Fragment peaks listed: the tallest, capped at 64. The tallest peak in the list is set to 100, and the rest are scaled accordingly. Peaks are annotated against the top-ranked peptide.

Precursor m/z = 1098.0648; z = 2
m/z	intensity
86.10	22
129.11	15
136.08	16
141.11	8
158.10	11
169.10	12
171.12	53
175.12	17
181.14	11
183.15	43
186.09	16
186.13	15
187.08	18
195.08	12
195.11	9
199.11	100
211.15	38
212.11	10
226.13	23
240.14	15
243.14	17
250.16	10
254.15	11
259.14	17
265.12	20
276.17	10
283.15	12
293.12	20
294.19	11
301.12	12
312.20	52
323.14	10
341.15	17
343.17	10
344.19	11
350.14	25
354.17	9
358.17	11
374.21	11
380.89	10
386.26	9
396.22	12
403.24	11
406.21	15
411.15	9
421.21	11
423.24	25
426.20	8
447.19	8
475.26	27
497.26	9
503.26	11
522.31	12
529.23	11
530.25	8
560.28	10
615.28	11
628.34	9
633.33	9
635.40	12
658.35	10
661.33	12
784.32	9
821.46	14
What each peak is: 175.12: y1; 276.17: y2; 423.24: y3; 522.31: y4; 635.40: y5; 821.46: y7; 199.11: b2; 312.20: b3; 475.26: b4; 661.33: b6; 158.10: y1-NH3; 259.14: y2-NH3; 406.21: y3-NH3; 294.19: b3-H2O; 171.12: a2; 633.33: a6; 301.12: internal ENG; 343.17: internal NVE; 350.14: internal YEG; 374.21: internal PIY; 503.26: internal PIYE; 560.28: internal PIYEG; 86.10: immonium L/I; 136.08: immonium Y
Peptide matches:
1) TPIYEGVSANVENGELVFTR [near certain, 99%]
Modifications: none
Calculated monoisotopic mass: 2194.0906 Da
Error: +11.1 ppm
Bonds covered: 10 of 19
Precursor neutral mass: 2194.115 Da
Order not shown by the fragments: T1-P2, E5-G6, V7-N13, G14-E15

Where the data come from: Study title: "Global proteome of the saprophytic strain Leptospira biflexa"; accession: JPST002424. Experimental condition: organism: Leptospira biflexa; strain: serovar Patoc strain Patoc 1 (Paris); fraction: gel section 9. The protein sample was treated with trypsin for digestion. Data acquired on Q Exactive.